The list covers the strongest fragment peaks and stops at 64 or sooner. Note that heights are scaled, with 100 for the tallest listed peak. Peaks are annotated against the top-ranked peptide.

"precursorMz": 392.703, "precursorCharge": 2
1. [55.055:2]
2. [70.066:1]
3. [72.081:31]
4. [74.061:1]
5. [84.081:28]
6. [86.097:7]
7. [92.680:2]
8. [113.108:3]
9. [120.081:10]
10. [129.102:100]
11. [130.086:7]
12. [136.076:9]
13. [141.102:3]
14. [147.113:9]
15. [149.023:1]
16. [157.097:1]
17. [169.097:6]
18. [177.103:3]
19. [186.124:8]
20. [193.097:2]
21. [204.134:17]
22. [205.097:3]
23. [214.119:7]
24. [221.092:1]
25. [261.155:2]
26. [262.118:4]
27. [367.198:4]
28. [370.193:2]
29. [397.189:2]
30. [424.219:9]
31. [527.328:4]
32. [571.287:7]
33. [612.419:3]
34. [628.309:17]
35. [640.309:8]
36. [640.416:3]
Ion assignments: 72.081 imm(V) | 84.081 imm(K-NH3) | 120.081 imm(F) | 129.102 a1 | 130.086 y1-NH3 | 136.076 imm(Y) | 147.113 y1 | 157.097 b1 | 177.103 GF-CO internal | 186.124 a2 | 193.097 GY-CO internal | 204.134 y2 | 205.097 GF internal | 214.119 b2 | 221.092 GY internal | 262.118 GFG internal | 367.198 y3 | 424.219 y4 | 571.287 y5 | 628.309 y6
Interpretation: (+57.02)-VGFGYGK - 90%
PTMs: carbamidomethylation on the N-terminus | Theoretical neutral mass: 783.3915 Da | Cleavages seen: 6 of 6 | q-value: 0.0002 | Order not shown by the fragments: none

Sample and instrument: Recorded for this sample: method: data-dependent acquisition. Proteolysis was carried out with trypsin. Note that fragmentation was by HCD.